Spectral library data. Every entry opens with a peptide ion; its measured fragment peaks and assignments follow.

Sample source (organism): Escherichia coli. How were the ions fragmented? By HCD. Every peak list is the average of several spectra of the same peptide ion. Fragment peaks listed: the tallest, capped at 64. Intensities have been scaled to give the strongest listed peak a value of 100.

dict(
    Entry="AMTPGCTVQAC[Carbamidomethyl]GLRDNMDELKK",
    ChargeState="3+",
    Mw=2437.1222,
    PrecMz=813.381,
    mz_values=[90.095, 101.071, 104.053, 110.072, 120.081, 127.087, 129.102, 130.086, 136.076, 137.116, 140.071, 147.113, 153.102, 155.081, 171.113, 173.128, 175.090, 175.119, 181.097, 185.127, 186.087, 195.077, 199.108, 203.085, 203.102, 213.087, 228.134, 231.098, 233.059, 233.095, 238.118, 242.186, 257.197, 258.091, 258.127, 262.085, 275.208, 283.144, 284.195, 304.132, 311.138, 315.112, 331.143, 341.128, 360.156, 378.166, 388.292, 430.211, 440.196, 458.207, 517.334, 747.308, 775.375, 809.841, 839.406, 962.378, 979.407, 986.427, 990.967, 1019.480, 1033.416, 1068.006, 1162.465, 1290.519],
    intensity_values=[15, 12, 7, 17, 34, 68, 100, 14, 32, 15, 5, 17, 4, 22, 11, 5, 55, 8, 8, 10, 9, 6, 6, 44, 5, 14, 5, 6, 6, 6, 6, 9, 5, 19, 4, 5, 21, 7, 15, 10, 5, 6, 4, 18, 11, 5, 8, 7, 7, 5, 9, 7, 5, 6, 6, 5, 5, 6, 5, 14, 5, 10, 7, 5],
    ann=["", "immonium Q", "immonium M", "", "", "", "y1-H2O", "y1-NH3", "", "", "", "y1", "", "", "", "", "a2", "", "", "", "", "", "", "b2", "", "", "", "", "", "", "", "", "y2-H2O", "internal-PGC", "", "internal-GCT", "y2", "", "", "b3", "", "", "internal-C[Carbamidomethyl]GL", "", "", "", "y3", "a5", "b5-H2O", "b5", "y4", "", "y13 2+", "", "y14 2+", "", "", "", "y17 2+", "y18 2+", "", "y19 2+", "", ""]
)
Posterior probability: 0.99

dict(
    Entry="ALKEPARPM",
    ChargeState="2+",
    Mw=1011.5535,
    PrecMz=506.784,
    mz_values=[129.102, 129.112, 157.133, 175.119, 185.128, 195.112, 213.123, 222.123, 240.133, 241.117, 242.185, 247.110, 258.144, 286.143, 308.171, 313.222, 371.228, 396.712, 399.223, 406.206, 414.722, 424.254, 436.230, 440.263, 442.264, 454.240, 471.265, 474.248, 489.266, 497.781, 554.272, 571.300, 573.299, 582.331, 682.332, 688.344, 700.342, 766.452, 828.437],
    intensity_values=[58, 3, 18, 2, 5, 3, 3, 1, 11, 2, 4, 5, 3, 3, 2, 4, 2, 1, 2, 3, 17, 6, 1, 1, 18, 2, 3, 2, 1, 1, 1, 100, 4, 1, 8, 5, 40, 2, 24],
    ann=["", "immonium R", "a2", "", "b2", "", "b4-NH3 2+", "", "internal-KE-H2O", "", "internal-LK", "y2", "internal-KE", "", "", "b3", "internal-LKE", "", "", "y7-NH3 2+", "y7 2+", "b4-H2O", "", "", "b4", "internal-EPAR", "y8 2+", "y4", "", "precursor-H2O 2+", "y5-NH3", "y5", "", "", "y6-H2O", "", "y6", "b7", "y7"]
)
Posterior probability: 0.99